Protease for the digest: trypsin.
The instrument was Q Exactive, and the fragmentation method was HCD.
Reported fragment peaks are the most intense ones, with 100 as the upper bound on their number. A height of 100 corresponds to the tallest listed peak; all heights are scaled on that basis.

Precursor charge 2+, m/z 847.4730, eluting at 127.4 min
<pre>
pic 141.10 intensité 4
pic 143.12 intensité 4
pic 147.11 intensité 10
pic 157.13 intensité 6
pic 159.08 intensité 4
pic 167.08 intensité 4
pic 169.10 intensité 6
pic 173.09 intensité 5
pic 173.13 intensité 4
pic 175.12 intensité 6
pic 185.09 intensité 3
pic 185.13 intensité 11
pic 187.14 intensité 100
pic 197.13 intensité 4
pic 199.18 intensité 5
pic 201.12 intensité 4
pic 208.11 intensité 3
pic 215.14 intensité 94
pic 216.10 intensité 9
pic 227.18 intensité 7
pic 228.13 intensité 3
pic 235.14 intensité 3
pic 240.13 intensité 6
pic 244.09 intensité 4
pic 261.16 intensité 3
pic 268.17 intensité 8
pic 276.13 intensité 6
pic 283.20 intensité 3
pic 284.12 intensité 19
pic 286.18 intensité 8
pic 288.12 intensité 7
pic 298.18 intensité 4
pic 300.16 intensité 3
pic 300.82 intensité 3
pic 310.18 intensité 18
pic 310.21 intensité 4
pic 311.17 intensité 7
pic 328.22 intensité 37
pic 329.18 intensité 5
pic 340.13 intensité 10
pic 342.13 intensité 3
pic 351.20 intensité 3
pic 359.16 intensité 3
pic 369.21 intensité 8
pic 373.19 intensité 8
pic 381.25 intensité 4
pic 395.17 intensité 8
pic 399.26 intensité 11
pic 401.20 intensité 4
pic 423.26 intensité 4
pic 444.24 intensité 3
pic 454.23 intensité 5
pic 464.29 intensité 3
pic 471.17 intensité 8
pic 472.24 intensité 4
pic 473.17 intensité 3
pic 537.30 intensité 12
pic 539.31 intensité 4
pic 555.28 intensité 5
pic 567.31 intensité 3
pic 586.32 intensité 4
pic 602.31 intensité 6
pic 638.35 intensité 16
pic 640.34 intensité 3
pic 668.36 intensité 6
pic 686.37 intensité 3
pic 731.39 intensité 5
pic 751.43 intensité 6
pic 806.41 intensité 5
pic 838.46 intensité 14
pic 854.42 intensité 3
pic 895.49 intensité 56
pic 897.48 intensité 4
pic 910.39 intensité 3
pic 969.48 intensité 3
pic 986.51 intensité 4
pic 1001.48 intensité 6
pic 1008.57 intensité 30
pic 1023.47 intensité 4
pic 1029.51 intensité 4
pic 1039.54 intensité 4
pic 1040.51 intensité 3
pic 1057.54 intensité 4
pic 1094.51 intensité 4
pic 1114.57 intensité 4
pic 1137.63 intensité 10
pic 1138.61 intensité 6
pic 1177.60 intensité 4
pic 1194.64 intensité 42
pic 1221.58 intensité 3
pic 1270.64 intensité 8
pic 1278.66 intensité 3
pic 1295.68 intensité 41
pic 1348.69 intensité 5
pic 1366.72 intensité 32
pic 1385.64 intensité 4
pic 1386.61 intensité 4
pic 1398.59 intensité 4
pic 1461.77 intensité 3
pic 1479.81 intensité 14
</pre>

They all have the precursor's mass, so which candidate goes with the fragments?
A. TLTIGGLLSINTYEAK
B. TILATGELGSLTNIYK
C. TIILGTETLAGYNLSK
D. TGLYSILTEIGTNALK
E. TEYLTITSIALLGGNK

B

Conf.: confident, 99%
Peak assignments: y1 at 147.11, y2 at 310.18, y3 at 423.26, y4 at 537.30, y5 at 638.35, y6 at 751.43, y7 at 838.46, y8 at 895.49, y9 at 1008.57, y11 at 1194.64, y12 at 1295.68, y13 at 1366.72, y14 at 1479.81, b2 at 215.14, b3 at 328.22, b4 at 399.26, b7 at 686.37, y11-17 at 1177.60, y12-17 at 1278.66, b2-18 at 197.13, b3-18 at 310.21, b4-18 at 381.25, b6-18 at 539.31, b7-18 at 668.36, a2 at 187.14, int LA-28 at 157.13, int TG at 159.08, int AT at 173.09, int SL-28 at 173.13, int LA at 185.13, int IL-28 at 199.18, int SL at 201.12, int TN at 216.10, int IL at 227.18, int NI at 228.13, int LAT-18 at 268.17, int LAT at 286.18, int TGE at 288.12, int GEL at 300.16, int LTN-18 at 311.17, int LTN at 329.18, int ATGE at 359.16, int TGEL at 401.20